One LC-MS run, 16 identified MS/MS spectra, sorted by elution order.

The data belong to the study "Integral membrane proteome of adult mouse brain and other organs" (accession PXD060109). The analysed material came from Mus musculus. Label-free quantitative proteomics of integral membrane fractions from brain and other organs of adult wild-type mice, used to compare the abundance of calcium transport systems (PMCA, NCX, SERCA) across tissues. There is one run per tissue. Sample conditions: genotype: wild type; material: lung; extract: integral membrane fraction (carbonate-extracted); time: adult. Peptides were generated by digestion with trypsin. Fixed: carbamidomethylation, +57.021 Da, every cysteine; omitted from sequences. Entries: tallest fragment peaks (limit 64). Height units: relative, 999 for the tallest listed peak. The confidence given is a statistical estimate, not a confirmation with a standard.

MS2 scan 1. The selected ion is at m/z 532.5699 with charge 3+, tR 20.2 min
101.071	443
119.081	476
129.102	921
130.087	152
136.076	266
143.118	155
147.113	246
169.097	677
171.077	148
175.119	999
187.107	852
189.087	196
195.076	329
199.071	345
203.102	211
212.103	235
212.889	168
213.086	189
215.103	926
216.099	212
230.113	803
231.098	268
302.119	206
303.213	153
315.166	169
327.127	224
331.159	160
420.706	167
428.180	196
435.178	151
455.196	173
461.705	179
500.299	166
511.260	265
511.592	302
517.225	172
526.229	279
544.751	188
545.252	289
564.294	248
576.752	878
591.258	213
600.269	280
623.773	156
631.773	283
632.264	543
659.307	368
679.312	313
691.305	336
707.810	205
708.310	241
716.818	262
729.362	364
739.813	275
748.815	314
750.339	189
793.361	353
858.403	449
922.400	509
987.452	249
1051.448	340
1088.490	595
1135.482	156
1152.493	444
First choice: VDTQTEENDM[+15.9949]NKR
Match probability: 99%
Modifications: oxidation on M10
Annotation: Imm-Q (101.071), y1 (175.119), a2 (187.107), internal-TE-28 (203.102), internal-TQ-18 (212.103), internal-TE-18 (213.086), b2 (215.103), internal-TQ (230.113), internal-TE (231.098), y2 (303.213), y5-18^2 (331.159), y7^2 (461.705), y8-18^2 (517.225), y8^2 (526.229), y9-64^2 (544.751), b5 (545.252), y4 (564.294), y9^2 (576.752), y10-18^2 (631.773), y10-17^2 (632.264), y11-64^2 (659.307), y5 (679.312), y11^2 (691.305), y12-64^2 (716.818), y6-64 (729.362), y12-18^2 (739.813), y12^2 (748.815), y6 (793.361), y7-64 (858.403), y7 (922.400), y8-64 (987.452), y8 (1051.448), y9-64 (1088.490), y9-17 (1135.482), y9 (1152.493)

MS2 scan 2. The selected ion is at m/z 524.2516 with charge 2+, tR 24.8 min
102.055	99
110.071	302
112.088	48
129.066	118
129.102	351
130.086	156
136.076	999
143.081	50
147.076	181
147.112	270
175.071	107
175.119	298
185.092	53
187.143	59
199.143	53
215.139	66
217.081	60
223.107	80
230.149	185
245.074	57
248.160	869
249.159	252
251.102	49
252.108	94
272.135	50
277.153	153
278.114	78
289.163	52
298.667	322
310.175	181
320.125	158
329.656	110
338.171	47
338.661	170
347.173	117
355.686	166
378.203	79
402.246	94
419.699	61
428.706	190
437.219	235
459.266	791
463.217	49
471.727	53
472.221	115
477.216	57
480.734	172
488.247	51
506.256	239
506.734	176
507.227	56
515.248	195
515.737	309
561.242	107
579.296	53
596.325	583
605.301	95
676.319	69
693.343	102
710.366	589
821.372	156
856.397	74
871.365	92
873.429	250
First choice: SSYNHGLNR
Match probability: 99%
Modifications: none
Annotation: Imm-H (110.071), Imm-R-17 (112.088), Imm-Y (136.076), a2 (147.076), b2 (175.071), y1 (175.119), internal-SY-28 (223.107), internal-SY (251.102), internal-NH (252.108), y2-17 (272.135), internal-YN (278.114), y2 (289.163), y5^2 (298.667), b3-18 (320.125), y6-17^2 (347.173), y6^2 (355.686), y3 (402.246), y7-17^2 (428.706), y7^2 (437.219), y4 (459.266), y8-18^2 (471.727), y8-17^2 (472.221), y8^2 (480.734), parent-18^2 (515.248), parent-17^2 (515.737), y5-17 (579.296), y5 (596.325), y6-17 (693.343), y6 (710.366), y7-17 (856.397), y7 (873.429)

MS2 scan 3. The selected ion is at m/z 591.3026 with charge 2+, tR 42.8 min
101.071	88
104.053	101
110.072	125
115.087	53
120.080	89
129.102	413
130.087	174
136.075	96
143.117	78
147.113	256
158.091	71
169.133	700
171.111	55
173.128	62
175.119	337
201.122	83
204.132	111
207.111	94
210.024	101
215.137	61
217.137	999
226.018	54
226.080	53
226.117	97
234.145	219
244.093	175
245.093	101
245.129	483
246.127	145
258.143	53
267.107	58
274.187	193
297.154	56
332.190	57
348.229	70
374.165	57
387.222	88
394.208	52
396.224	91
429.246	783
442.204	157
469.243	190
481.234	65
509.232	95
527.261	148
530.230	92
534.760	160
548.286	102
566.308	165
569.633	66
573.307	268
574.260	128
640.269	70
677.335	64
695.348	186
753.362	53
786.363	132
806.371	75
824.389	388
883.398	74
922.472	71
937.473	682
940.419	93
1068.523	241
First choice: IMLEEHPQGK
Match probability: 99%
Modifications: none
Annotation: Imm-Q (101.071), Imm-M (104.053), Imm-H (110.072), y1-18 (129.102), y1-17 (130.087), y1 (147.113), y2 (204.132), a2 (217.137), internal-PQ (226.117), b2 (245.129), internal-EH (267.107), y3 (332.190), y4 (429.246), y8^2 (469.243), b8-17^2 (481.234), internal-LEEH (509.232), y9^2 (534.760), y5 (566.308), y6-18 (677.335), y6 (695.348), b6 (753.362), y7-18 (806.371), y7 (824.389), y8 (937.473), y9 (1068.523)

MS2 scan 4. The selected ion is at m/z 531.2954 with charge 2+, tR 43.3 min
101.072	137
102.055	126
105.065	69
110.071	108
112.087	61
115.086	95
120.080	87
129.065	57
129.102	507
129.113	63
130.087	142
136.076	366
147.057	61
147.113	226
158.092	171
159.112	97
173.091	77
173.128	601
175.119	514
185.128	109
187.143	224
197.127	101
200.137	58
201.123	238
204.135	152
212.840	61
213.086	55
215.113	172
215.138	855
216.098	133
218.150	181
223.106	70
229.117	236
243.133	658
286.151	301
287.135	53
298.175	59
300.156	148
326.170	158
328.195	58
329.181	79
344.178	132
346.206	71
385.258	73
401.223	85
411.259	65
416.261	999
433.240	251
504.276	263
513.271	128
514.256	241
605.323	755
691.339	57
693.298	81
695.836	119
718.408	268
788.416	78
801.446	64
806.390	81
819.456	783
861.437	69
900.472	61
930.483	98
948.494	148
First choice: LETLTASQAK
Match probability: 99%
Modifications: none
Annotation: Imm-Q (101.072), Imm-E (102.055), y1-18 (129.102), y1-17 (130.087), y1 (147.113), internal-TA (173.091), y2-17 (201.123), a2 (215.138), internal-SQ (216.098), y2 (218.150), b2 (243.133), internal-ASQ (287.135), b3-18 (326.170), y3-18 (328.195), y3-17 (329.181), b3 (344.178), y3 (346.206), y8-18^2 (401.223), y4 (433.240), y5 (504.276), y6 (605.323), y7 (718.408), y8-18 (801.446), y8 (819.456), y9-18 (930.483), y9 (948.494)

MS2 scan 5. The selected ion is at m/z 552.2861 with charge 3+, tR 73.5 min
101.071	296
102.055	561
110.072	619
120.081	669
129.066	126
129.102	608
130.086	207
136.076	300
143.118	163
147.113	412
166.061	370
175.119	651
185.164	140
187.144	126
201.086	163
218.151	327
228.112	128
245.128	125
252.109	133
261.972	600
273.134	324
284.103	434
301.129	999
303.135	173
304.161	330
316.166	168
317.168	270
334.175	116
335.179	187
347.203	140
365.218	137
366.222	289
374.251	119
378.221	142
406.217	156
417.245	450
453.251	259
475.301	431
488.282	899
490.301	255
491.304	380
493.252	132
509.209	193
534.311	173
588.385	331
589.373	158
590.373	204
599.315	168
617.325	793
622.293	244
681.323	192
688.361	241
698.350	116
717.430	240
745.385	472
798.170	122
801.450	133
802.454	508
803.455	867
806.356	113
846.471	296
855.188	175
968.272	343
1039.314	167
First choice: KFEEFQEELTARK
Match probability: 90%
Modifications: none
Annotation: Imm-Q (101.071), Imm-E (102.055), Imm-F (120.081), y1-18 (129.102), y1-17 (130.086), y1 (147.113), y3 (374.251), y4 (475.301), y5 (588.385), b5 (681.323), y6 (717.430), y7 (846.471)

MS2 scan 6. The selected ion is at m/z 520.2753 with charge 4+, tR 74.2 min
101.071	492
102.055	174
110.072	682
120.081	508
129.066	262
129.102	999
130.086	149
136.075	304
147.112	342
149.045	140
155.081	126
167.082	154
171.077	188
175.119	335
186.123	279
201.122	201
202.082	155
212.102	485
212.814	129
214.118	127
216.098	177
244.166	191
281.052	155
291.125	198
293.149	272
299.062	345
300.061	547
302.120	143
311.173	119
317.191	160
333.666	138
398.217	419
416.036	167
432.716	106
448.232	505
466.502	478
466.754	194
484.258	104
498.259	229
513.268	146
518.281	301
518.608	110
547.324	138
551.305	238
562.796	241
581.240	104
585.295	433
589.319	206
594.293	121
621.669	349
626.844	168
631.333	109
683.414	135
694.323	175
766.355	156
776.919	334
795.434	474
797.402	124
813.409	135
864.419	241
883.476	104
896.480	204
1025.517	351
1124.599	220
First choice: GASPNVSNVKVETPLHMAAR
Match probability: 99%
Modifications: none
Annotation: a2 (101.071), Imm-E (102.055), Imm-H (110.072), b2 (129.066), y1 (175.119), internal-NV-28 (186.123), internal-SN (202.082), internal-PN (212.102), internal-NV (214.118), b3 (216.098), y5^2 (293.149), internal-PNV (311.173), y3 (317.191), y7^2 (398.217), y4 (448.232), y17^4 (466.502), y17^4 isotope (466.754), y9^2 (513.268), y14^3 (518.281), y15^3 (551.305), y10^2 (562.796), y5 (585.295), y16^3 (589.319), y17^3 (621.669), y11^2 (626.844), y14^2 (776.919), y7 (795.434), y16^2 (883.476), y8 (896.480), y9 (1025.517), y10 (1124.599)

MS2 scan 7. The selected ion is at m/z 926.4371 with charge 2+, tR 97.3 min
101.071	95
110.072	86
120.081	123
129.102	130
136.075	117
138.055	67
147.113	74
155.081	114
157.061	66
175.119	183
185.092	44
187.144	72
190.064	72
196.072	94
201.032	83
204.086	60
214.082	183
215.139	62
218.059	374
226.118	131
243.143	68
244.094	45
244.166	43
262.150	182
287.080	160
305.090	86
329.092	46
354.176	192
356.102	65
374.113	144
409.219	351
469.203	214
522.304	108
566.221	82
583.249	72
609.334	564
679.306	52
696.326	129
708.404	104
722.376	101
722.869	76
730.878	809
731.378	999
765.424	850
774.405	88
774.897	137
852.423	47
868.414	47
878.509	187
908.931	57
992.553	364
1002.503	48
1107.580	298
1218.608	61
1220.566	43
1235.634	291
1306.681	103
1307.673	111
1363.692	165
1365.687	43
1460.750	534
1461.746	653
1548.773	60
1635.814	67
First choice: GCSSPGAQDNIGVSIFSR
Match probability: 99%
Modifications: only the fixed ones
Annotation: Imm-Q (101.071), Imm-F (120.081), internal-PG (155.081), y1 (175.119), internal-SP (185.092), a2 (190.064), b2 (218.059), internal-PGA (226.118), internal-QD (244.094), y2 (262.150), b3-18 (287.080), b3 (305.090), internal-PGAQ (354.176), b4-18 (374.113), y3 (409.219), internal-PGAQD (469.203), y4 (522.304), internal-PGAQDN (583.249), y5 (609.334), y6 (708.404), y14^2 (730.878), y14^2 isotope (731.378), y7 (765.424), y8 (878.509), y9 (992.553), y10 (1107.580), y11-17 (1218.608), y11 (1235.634), y12 (1306.681), y12 isotope (1307.673), y13 (1363.692), y14 (1460.750), y14 isotope (1461.746)

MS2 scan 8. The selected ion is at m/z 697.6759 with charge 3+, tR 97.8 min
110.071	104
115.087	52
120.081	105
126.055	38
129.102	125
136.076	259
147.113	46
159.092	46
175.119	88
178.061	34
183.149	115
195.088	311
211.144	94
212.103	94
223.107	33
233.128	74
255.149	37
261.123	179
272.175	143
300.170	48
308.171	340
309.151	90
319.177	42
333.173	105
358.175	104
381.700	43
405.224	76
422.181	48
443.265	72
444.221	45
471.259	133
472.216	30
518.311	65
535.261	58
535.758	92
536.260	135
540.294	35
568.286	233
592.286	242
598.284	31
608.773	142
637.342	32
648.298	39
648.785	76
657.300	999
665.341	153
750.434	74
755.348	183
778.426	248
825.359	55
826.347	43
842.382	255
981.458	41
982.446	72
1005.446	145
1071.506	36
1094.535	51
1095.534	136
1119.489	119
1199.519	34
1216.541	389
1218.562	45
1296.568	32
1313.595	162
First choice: GHIPYPLPPNYSYGLCSR
Match probability: 99%
Modifications: only the fixed ones
Annotation: Imm-H (110.071), Imm-Y (136.076), y1 (175.119), internal-IP-28 (183.149), b2 (195.088), internal-IP (211.144), internal-PN (212.103), internal-PY-28 (233.128), internal-PY (261.123), b3 (308.171), b6^2 (333.173), internal-PYP (358.175), b4 (405.224), y3 (422.181), internal-IPYP (471.259), internal-PPNY (472.216), y4 (535.261), a5 (540.294), b5 (568.286), y5 (592.286), y10^2 (608.773), a6 (637.342), y11-18^2 (648.298), y11-17^2 (648.785), y11^2 (657.300), b6 (665.341), a7 (750.434), y6 (755.348), b7 (778.426), y7-17 (825.359), y7 (842.382), y8 (1005.446), y9 (1119.489), y10-17 (1199.519), y10 (1216.541), y11-17 (1296.568), y11 (1313.595)

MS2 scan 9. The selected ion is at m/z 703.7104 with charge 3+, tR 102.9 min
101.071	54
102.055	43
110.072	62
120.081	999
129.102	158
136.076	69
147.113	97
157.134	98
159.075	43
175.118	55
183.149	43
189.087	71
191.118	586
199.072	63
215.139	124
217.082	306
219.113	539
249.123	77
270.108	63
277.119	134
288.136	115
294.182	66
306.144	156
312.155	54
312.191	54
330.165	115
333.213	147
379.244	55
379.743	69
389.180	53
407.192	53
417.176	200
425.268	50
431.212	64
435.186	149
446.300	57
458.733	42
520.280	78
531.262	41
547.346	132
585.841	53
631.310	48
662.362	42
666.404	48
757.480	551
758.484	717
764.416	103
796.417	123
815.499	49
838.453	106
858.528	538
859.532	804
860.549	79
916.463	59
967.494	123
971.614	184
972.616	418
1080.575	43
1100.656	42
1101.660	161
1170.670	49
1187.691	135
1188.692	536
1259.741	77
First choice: FEIKPPGM[+15.9949]IIEGDQLHIR
Match probability: 99%
Modifications: oxidation on M8
Annotation: Imm-Q (101.071), Imm-E (102.055), Imm-H (110.072), Imm-F (120.081), y1 (175.118), a2 (249.123), b2 (277.119), b8^2 (458.733), y5 (666.404), y14-64^2 (764.416), y14^2 (796.417), y7 (838.453), b8 (916.463), y8 (967.494), y9 (1080.575)
Another precursor seems to contribute: FASEITPITISVK/2 at m/z 703.40, with y1 (147.113), b2 (219.113), b3 (306.144), y3 (333.213), b4 (435.186), y4 (446.300), y5 (547.346), y7 (757.480), y8 (858.528), y9 (971.614), y10 (1100.656), y11 (1187.691)

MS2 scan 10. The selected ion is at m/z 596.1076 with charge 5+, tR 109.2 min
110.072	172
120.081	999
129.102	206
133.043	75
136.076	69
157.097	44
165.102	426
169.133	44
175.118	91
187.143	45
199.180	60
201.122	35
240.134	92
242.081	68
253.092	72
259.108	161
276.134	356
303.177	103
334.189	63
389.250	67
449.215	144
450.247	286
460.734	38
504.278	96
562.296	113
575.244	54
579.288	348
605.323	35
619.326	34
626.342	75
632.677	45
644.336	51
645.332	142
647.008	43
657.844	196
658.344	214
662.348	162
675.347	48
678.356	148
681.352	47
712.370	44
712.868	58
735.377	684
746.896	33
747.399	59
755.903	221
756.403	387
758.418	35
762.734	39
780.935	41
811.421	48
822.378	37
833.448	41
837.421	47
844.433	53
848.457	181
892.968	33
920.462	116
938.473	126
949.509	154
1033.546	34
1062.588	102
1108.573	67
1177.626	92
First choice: EKYGDVFTVHLGPRPVVM[+15.9949]LCGTDTIR
Match probability: 90%
Modifications: oxidation on M18
Annotation: Imm-H (110.072), Imm-F (120.081), Imm-C(cam) (133.043), Imm-Y (136.076), y1 (175.118), b2-18 (240.134), y3 (389.250), y4 (504.278), b5-18 (575.244), y5 (605.323), y6-18 (644.336), b11^2 (645.332), y6 (662.348), b18^3 (681.352), y7 (822.378), y15^2 (844.433)

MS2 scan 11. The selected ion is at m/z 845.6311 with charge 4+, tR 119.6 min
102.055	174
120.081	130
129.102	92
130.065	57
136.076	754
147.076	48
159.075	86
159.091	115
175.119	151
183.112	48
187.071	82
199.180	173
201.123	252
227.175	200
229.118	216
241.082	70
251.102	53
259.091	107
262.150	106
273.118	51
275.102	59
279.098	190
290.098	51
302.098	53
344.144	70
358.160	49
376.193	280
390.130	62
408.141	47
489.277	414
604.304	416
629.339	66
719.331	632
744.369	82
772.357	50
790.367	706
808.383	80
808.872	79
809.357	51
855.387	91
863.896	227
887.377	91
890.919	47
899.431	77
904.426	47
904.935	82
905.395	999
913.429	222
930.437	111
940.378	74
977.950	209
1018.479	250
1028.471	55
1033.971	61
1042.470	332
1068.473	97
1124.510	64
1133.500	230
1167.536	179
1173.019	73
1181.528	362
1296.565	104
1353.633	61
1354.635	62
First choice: SSDFTDRMKVWTSGQVEEYDLDADDINSR
Match probability: 99%
Modifications: none
Annotation: Imm-E (102.055), Imm-F (120.081), Imm-Y (136.076), a2 (147.076), internal-DA-28 (159.075), Imm-W (159.091), y1 (175.119), internal-DA (187.071), internal-VE-28 (201.123), internal-VE (229.118), internal-EE-18 (241.082), internal-YD-28 (251.102), internal-EE (259.091), y2 (262.150), internal-SGQ (273.118), internal-YD (279.098), b3 (290.098), internal-DAD (302.098), internal-DLD (344.144), internal-VEE (358.160), y3 (376.193), internal-EYD-18 (390.130), internal-EYD (408.141), y4 (489.277), y5 (604.304), y6 (719.331), y7-18 (772.357), y7 (790.367), b15-17^2 (855.387), b15^2 (863.896), y8-18 (887.377), b16-18^2 (904.426), b16-18^2 isotope (904.935), y8 (905.395), b16^2 (913.429), b8 (940.378), b17^2 (977.950), y9 (1018.479), b18^2 (1042.470), b9 (1068.473), y10 (1133.500), b10 (1167.536), y11 (1296.565), b11 (1353.633), b11 isotope (1354.635)

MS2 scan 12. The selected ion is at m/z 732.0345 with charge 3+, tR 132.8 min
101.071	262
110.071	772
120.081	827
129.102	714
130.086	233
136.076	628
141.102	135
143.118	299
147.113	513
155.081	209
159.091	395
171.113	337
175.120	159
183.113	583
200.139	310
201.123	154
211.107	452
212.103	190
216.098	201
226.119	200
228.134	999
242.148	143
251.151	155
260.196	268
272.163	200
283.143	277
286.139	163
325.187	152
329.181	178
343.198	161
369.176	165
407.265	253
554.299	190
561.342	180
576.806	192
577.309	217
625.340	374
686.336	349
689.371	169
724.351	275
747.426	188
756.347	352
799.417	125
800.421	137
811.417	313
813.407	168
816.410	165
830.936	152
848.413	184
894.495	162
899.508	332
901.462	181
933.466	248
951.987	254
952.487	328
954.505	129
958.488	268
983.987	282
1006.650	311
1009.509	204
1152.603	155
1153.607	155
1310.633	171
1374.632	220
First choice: LNTGLALHCQQFWAM[+15.9949]FLK
Match probability: 99%
Modifications: oxidation on M15
Annotation: Imm-Q (101.071), Imm-H (110.071), Imm-F (120.081), y1-18 (129.102), y1-17 (130.086), internal-GL-28 (143.118), y1 (147.113), Imm-W (159.091), internal-GL (171.113), a2 (200.139), b2-17 (211.107), internal-NT (216.098), b2 (228.134), internal-GLA (242.148), internal-LH (251.151), y2 (260.196), internal-TGL (272.163), b3 (329.181), internal-TGLA (343.198), b4-17 (369.176), y3 (407.265), y4 (554.299), y5-64 (561.342), y5 (625.340), y11-64^2 (724.351), y11^2 (756.347), y6 (811.417), y13-64^2 (816.410), y13^2 (848.413), y15-64^2 (901.462), y15^2 (933.466), y16-64^2 (951.987), y16-64^2 isotope (952.487), y7 (958.488), y16^2 (983.987), y10-64 (1310.633), y10 (1374.632)

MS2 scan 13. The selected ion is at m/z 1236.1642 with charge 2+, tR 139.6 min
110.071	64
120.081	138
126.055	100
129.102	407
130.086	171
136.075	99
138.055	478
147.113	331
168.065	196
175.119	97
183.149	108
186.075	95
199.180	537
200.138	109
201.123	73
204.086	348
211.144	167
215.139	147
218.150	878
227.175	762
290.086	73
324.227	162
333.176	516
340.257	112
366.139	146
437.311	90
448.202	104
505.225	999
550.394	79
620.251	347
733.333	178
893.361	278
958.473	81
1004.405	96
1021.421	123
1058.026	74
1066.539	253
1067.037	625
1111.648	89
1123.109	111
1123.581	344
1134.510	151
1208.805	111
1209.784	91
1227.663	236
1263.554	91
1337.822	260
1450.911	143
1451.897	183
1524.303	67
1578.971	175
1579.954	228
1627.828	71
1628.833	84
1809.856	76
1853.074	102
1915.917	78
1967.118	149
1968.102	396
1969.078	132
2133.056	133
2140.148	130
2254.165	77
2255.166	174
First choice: LILPLIFRELELQCLDGDDAK
Match probability: 99%
Modifications: only the fixed ones
Annotation: Imm-F (120.081), y1-18 (129.102), y1-17 (130.086), y1 (147.113), internal-LP-28 (183.149), a2 (199.180), y2-18 (200.138), y2-17 (201.123), internal-LP (211.144), y2 (218.150), b2 (227.175), internal-ILP (324.227), y3 (333.176), b3 (340.257), b4 (437.311), y4 (448.202), y5 (505.225), b5 (550.394), y6 (620.251), y7 (733.333), y8 (893.361), y9-17 (1004.405), y9 (1021.421), y18-17^2 (1058.026), y18^2 (1066.539), y18^2 isotope (1067.037), y10 (1134.510), parent-17^2 (1227.663), y11 (1263.554), b11 (1337.822), b12 (1450.911), b13 (1578.971), b16 (1967.118), b19 (2254.165), b19 isotope (2255.166)

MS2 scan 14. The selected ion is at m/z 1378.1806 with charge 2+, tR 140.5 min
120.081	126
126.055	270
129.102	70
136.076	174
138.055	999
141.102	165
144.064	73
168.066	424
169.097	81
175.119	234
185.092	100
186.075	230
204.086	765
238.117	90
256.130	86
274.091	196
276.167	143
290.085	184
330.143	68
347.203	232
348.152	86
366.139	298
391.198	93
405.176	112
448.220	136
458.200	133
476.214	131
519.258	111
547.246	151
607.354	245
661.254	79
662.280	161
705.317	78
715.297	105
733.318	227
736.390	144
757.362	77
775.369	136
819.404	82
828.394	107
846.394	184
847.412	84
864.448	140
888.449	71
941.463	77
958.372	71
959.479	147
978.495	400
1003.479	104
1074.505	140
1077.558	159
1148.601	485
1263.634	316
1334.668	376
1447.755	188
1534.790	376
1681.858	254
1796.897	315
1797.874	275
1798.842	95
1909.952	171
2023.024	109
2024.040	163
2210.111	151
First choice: APSYGAGELLDFSLADAVNQEFLATR
Match probability: 99%
Modifications: none
Annotation: Imm-F (120.081), Imm-Y (136.076), a2 (141.102), b2 (169.097), y1 (175.119), internal-PS (185.092), b3-18 (238.117), b3 (256.130), y2 (276.167), internal-PSY-18 (330.143), y3 (347.203), internal-PSY (348.152), internal-QEF (405.176), a5 (448.220), b5-18 (458.200), b5 (476.214), a6 (519.258), b6 (547.246), y5 (607.354), a8 (705.317), b8-18 (715.297), b8 (733.318), y6 (736.390), b9-18 (828.394), b9 (846.394), y7 (864.448), b10-18 (941.463), b10 (959.479), y8 (978.495), b11 (1074.505), y9 (1077.558), y10 (1148.601), y11 (1263.634), y12 (1334.668), y13 (1447.755), y14 (1534.790), y15 (1681.858), y16 (1796.897), y17 (1909.952), y18 (2023.024), y18 isotope (2024.040)

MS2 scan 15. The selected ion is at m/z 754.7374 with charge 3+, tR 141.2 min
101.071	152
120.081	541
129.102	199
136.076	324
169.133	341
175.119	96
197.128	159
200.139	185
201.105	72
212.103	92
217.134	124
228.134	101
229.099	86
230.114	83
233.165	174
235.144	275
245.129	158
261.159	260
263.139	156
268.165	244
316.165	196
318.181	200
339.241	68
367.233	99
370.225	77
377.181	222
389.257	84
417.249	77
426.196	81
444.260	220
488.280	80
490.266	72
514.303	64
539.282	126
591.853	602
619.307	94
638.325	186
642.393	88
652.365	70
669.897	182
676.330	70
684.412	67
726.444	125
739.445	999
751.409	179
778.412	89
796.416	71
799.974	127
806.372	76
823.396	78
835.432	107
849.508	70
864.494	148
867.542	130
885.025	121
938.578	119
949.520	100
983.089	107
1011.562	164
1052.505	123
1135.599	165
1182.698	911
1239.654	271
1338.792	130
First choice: NPDVLLGSVQPMFLLTNTFR
Match probability: 99%
Modifications: none
Annotation: Imm-Q (101.071), Imm-F (120.081), y1 (175.119), b2 (212.103), b4 (426.196), b5 (539.282), y5 (638.325), b6 (652.365), y6 (751.409), b8-18 (778.412), b8 (796.416), y7 (864.494), y8 (1011.562), y10 (1239.654)
Another precursor seems to contribute: YVNLEGFTQPVAVFLGVPFAKPPLGSLR/4 at m/z 754.92, with b2 (263.139), b3 (377.181), b4 (490.266), b5 (619.307), y6 (642.393), b6 (676.330), y7 (739.445), b7 (823.396), y8 (867.542), y9 (938.578), b9 (1052.505), y11 (1182.698), y13 (1338.792)

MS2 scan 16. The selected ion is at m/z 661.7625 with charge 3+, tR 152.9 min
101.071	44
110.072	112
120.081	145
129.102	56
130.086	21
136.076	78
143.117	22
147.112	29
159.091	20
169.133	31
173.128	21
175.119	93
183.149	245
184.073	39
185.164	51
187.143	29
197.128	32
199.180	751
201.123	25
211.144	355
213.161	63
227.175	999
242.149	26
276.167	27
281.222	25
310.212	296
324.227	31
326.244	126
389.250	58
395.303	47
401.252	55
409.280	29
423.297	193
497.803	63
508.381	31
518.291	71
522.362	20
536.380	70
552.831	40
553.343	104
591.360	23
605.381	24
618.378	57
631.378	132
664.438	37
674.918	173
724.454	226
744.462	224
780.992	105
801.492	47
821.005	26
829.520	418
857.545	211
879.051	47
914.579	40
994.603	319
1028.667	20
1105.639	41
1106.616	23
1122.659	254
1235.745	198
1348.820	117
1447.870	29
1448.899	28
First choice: LLVPLVLLQHLLLELTR
Match probability: 99%
Modifications: none
Annotation: Imm-Q (101.071), Imm-H (110.072), internal-VP-28 (169.133), y1 (175.119), internal-PL-28 (183.149), internal-LV-28 (185.164), internal-VP (197.128), a2 (199.180), internal-PL (211.144), internal-LV (213.161), b2 (227.175), internal-LQ (242.149), y2 (276.167), internal-LVP (310.212), b3 (326.244), y3 (389.250), a4 (395.303), internal-VPLV (409.280), b4 (423.297), y8^2 (497.803), a5 (508.381), y4 (518.291), b5 (536.380), y9-18^2 (552.831), y10^2 (618.378), y5 (631.378), internal-PLVLLQ (664.438), y11^2 (674.918), y12^2 (724.454), y6 (744.462), y13^2 (780.992), y14-17^2 (821.005), y14^2 (829.520), y7 (857.545), y15^2 (879.051), y8 (994.603), y9-17 (1105.639), y9 (1122.659), y10 (1235.745), y11 (1348.820)